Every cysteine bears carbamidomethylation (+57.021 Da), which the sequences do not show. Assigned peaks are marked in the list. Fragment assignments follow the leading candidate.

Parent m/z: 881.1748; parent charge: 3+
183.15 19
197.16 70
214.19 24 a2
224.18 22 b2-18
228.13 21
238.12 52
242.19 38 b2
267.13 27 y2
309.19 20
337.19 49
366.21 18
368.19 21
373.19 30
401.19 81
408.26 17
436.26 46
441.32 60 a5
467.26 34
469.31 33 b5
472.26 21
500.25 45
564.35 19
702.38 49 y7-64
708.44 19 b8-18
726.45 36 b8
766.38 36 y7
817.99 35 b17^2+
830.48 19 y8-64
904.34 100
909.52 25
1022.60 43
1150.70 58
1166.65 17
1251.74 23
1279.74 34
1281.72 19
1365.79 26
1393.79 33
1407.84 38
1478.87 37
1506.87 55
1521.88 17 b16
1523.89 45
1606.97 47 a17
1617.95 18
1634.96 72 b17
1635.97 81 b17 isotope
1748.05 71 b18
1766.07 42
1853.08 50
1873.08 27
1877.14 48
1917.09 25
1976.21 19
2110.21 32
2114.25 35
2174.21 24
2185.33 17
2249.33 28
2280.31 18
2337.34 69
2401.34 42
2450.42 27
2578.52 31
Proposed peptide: KIGGIGTVPVGRVETGIIKPGM[Oxidation]VVTF
Estimated probability: 0.90
Close rivals: none
Modifications: oxidation on M22; Formula: C120H205N31O33S; Precursor error: -0.4 ppm; Explained intensity: 29%; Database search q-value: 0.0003; Source protein: Elongation factor 1-alpha (eef-1A.1, P53013); Location: 255-280; Species: Caenorhabditis elegans; Precursor neutral mass: 2640.503 Da; Residues the ladder does not order: K1-I2, G3-I5, G6-V8, P9-G16, P20-V24, T25-F26

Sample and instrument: The sample was taken from Caenorhabditis elegans. The sample: strain: syp-4::ha(ie29); gfp::cosa-1(meIs8); genotype: HA-tagged SYP-4, GFP-tagged COSA-1; material: meiotic nuclei from germline; time: young adult (48 hours after L1); medium: peptone-enriched nematode growth medium with E. coli OP50; treatment: bait: anti-HA antibody (SYP-4::HA); extract: anti-HA immunoprecipitation, in-gel digestion. Enzyme used for proteolysis: chymotrypsin.